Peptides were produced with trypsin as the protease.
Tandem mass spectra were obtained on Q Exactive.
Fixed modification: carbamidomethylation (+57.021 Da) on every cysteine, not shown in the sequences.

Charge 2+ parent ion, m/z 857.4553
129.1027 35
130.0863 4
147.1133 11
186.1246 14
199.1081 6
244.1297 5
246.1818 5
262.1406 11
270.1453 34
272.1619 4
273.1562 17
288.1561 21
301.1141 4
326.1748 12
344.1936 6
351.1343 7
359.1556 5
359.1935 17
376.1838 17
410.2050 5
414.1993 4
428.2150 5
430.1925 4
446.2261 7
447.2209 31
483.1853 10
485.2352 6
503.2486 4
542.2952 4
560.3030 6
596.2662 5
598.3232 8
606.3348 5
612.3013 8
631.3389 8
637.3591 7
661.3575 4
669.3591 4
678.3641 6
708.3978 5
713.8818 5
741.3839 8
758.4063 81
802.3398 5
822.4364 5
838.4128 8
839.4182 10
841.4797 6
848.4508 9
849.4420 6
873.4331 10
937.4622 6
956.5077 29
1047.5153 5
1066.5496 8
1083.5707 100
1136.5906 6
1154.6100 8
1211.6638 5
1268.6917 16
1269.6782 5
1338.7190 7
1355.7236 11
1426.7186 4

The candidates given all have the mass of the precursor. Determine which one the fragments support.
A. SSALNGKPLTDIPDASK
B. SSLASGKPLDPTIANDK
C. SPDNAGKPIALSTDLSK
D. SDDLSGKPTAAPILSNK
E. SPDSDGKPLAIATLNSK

Pick B, SSLASGKPLDPTIANDK. Tally of matched b and y ions: 4 for A, 24 for B, 1 for C, 1 for D and 1 for E.

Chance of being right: 99%
What each peak is:
y1-H2O 129.1027
y1-NH3 130.0863
y1 147.1133
internal-GK 186.1246
internal-PT 199.1081
y2-H2O 244.1297
y2 262.1406
b3-H2O 270.1453
internal-SLA 272.1619
internal-SGK 273.1562
b3 288.1561
internal-AND 301.1141
internal-PLD 326.1748
internal-ASGK 344.1936
y3-NH3 359.1556
b4 359.1935
y3 376.1838
internal-IAND 414.1993
b5-H2O 428.2150
y4-NH3 430.1925
b5 446.2261
y4 447.2209
b6-H2O 485.2352
b6 503.2486
y5 560.3030
y11²⁺ 606.3348
internal-PTIAND 612.3013
b7 631.3389
internal-PLDPTI 637.3591
y6 661.3575
y13-H2O²⁺ 669.3591
y13²⁺ 678.3641
y14²⁺ 713.8818
y7-NH3 741.3839
y7 758.4063
b9 841.4797
p-H2O²⁺ 848.4508
y8 873.4331
b10 956.5077
y10-NH3 1066.5496
y10 1083.5707
b12-H2O 1136.5906
b12 1154.6100
y11 1211.6638
y12 1268.6917
b14 1338.7190
y13 1355.7236